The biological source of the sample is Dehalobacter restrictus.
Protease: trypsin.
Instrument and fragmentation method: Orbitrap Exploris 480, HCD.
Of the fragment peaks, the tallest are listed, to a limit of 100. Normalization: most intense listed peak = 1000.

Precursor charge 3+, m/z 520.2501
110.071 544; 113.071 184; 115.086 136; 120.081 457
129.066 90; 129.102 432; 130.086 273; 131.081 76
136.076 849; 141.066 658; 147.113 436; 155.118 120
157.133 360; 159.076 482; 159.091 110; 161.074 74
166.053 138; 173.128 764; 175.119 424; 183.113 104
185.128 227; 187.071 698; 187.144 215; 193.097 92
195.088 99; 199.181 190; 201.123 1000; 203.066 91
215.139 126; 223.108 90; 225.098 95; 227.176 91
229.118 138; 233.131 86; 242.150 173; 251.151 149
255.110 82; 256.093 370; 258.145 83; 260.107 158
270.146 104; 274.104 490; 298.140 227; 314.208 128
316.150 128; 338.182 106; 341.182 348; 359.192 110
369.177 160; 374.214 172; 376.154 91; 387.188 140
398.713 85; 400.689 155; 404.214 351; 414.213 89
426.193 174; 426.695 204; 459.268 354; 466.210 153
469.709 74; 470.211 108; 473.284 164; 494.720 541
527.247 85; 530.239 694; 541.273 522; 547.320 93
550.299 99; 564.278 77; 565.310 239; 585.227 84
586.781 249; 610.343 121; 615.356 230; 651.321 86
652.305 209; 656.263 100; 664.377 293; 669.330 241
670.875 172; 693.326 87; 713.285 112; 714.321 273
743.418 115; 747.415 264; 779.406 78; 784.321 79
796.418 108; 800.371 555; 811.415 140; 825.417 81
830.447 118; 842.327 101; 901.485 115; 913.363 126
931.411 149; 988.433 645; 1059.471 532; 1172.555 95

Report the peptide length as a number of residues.
Peptide length = 15 residues.

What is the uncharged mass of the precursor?
1557.728 Da, which is the difference m/z − 1.00728 multiplied by 3.

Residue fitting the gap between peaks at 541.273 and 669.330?
The step is 128.057; glutamine (Q) has residue mass 128.059 and matches it.

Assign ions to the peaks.
147.113,y1
404.214,y4
541.273,y5
669.330,y6
800.371,y7
400.689,y7(2+)
931.411,y8
466.210,y8(2+)
988.433,y9
494.720,y9(2+)
1059.471,y10
530.239,y10(2+)
1172.555,y11
586.781,y11(2+)
187.071,b2
274.104,b3
387.188,b4
129.102,y1-H2O
130.086,y1-NH3
258.145,y2-H2O
651.321,y6-H2O
652.305,y6-NH3
256.093,b3-H2O
369.177,b4-H2O
159.076,a2
359.192,a4
242.150,internal-LAG
260.107,internal-AGM
298.140,internal-DSL-H2O
314.208,internal-SLL
316.150,internal-DSL
110.071,imm. H

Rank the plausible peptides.
1) ADSLLAGMMQHGAEK	very strong

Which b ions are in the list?
b2, b3 and b4.

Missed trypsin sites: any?
Missed sites: 0.

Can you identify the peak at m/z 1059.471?
m/z 1059.471 is labelled y10, which refers to the last 10 residues (AGMMQHGAEK), charge 1+.

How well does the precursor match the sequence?
Error +0.3 ppm vs. calculated m/z 520.2499.